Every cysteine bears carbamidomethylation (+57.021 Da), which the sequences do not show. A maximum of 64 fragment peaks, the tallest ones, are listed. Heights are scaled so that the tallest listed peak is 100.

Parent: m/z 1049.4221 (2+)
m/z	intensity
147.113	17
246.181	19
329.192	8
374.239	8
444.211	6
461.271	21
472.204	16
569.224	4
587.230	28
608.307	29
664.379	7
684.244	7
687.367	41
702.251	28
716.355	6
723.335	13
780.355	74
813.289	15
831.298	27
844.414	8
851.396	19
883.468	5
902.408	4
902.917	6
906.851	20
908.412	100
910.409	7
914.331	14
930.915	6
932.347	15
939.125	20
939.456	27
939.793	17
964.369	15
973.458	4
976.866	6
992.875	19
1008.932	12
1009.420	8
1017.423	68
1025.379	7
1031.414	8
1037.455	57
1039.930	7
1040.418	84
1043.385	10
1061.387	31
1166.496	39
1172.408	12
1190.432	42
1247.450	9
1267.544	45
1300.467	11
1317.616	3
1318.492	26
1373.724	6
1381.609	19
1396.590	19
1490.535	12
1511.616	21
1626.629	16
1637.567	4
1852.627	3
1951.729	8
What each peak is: 147.113 y1, 246.181 y2, 374.239 y3, 461.271 y4, 608.307 y5, 723.335 y6, 780.355 y7, 851.396 y8, 908.412 y9, 1037.455 y10, 1166.496 y11, 1267.544 y12, 1396.590 y13, 1511.616 y14, 1626.629 y15, 906.851 y17^2, 964.369 y18^2, 992.875 y19^2, 472.204 b5, 587.230 b6, 702.251 b7, 831.298 b8, 932.347 b9, 1061.387 b10, 1190.432 b11, 1247.450 b12, 1318.492 b13, 1490.535 b15, 1637.567 b16, 1951.729 b19, 716.355 y7-64, 844.414 y9-64, 973.458 y10-64, 569.224 b6-18, 684.244 b7-18, 813.289 b8-18, 914.331 b9-18, 1043.385 b10-18, 1300.467 b13-18, 444.211 a5, 1017.423 parent-64^2, 1040.418 parent-18^2
Possible sequences:
1. IGDGEDDETEEGAGDM(+15.99)SQVK [secure]
Modifications: oxidation on M16 | From protein: C-Jun-amino-terminal kinase-interacting protein 3 (MAPK8IP3, Q9UPT6) | Species: Homo sapiens | Neutral mass: 2096.830 Da | Residues the ladder does not order: G4-E5

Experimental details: Taxonomy: Homo sapiens. Cleaved with trypsin. Fragmented by HCD.